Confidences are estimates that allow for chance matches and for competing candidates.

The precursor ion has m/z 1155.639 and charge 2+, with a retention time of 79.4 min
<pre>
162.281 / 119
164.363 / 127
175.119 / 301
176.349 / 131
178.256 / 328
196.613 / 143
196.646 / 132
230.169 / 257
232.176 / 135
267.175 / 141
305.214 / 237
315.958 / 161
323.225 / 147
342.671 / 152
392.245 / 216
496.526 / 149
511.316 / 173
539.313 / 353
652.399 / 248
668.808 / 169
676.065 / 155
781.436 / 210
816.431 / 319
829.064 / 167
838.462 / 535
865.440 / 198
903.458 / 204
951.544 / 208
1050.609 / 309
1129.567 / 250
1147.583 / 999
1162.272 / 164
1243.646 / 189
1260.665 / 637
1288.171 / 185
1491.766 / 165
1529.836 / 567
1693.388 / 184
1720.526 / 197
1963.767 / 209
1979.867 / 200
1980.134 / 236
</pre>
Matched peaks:
| m/z | ion |
|---|---|
| 175.119 | y1 |
| 816.431 | y9 |
| 903.458 | y10 |
| 1147.583 | y12 |
| 1260.665 | y13 |
| 1529.836 | y16 |
| 392.245 | b1 |
| 539.313 | b2 |
| 652.399 | b3 |
| 781.436 | b4 |
| 838.462 | b5 |
| 951.544 | b6 |
| 1050.609 | b7 |
| 1129.567 | y12-H2O |
| 1243.646 | y13-NH3 |
| 511.316 | a2 |
| 305.214 | cleaved tag |
Best hit: (tmtpro)-SFLEGLVLPFSGAASAQGVR
Match probability: 99%
Mods: a TMTpro tag on the N-terminus
Chemical formula: C99[13C]7H169N25[15N]2O30
Theoretical neutral mass: 2309.2704 Da
Share of listed intensity explained: 58%
Bond coverage: 11 of 19
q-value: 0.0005
Species: Homo sapiens
Measured neutral mass: 2309.263 Da
Residues whose order the peaks leave open: P9-F10, G12-V19

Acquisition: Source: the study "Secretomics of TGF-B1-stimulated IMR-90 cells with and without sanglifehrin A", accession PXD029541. Species: Homo sapiens. The study asks whether the natural product sanglifehrin A, which targets the collagen chaperone cyclophilin B, reduces collagen secretion by activated myofibroblasts. The secreted proteins of TGF-beta1-stimulated IMR-90 lung fibroblasts, with and without sanglifehrin A, were profiled by TMT-labelled quantitative proteomics. Each run holds a fraction of one multiplexed pool. Sample conditions: strain: IMR-90; material: lung fibroblast culture supernatant (secretome); method: TMT multiplexed, Orbitrap Fusion Lumos; extract: tryptic peptides. Enzymatic digestion was performed using trypsin.